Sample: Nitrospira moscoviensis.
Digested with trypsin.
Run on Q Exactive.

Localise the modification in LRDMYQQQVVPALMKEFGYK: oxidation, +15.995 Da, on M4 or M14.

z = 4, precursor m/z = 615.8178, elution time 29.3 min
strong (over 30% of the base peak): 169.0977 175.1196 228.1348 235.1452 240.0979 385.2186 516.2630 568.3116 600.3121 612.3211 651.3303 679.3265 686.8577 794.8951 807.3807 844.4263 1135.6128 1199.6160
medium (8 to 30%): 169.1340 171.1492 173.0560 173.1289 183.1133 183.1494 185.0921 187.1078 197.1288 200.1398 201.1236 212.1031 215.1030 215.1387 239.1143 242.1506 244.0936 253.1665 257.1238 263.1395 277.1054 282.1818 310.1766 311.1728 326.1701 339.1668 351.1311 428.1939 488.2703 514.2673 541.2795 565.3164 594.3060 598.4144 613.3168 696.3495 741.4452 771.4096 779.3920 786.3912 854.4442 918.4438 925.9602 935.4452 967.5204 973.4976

Placement on M14 fits b4 at 516.2630, y10²⁺ at 600.3121 and b6 at 807.3807; placement on M4 does not. The modification sits at M14, so the peptide is LRDMYQQQVVPALM[Oxidation]KEFGYK.

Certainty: 99%
Interpreted peaks: 310.18 [y2] | 514.27 [y4] | 771.41 [y6] | 918.44 [y7] | 1199.62 [y10] | 600.31 [y10²⁺] | 385.22 [b3] | 516.26 [b4] | 679.33 [b5] | 807.38 [b6] | 935.45 [b7] | 854.44 [y7-CH4SO] | 1135.61 [y10-CH4SO] | 568.31 [y10-CH4SO²⁺] | 253.17 [b2-NH3] | 488.27 [a4] | 651.33 [a5] | 779.39 [a6] | 282.18 [internal-PAL]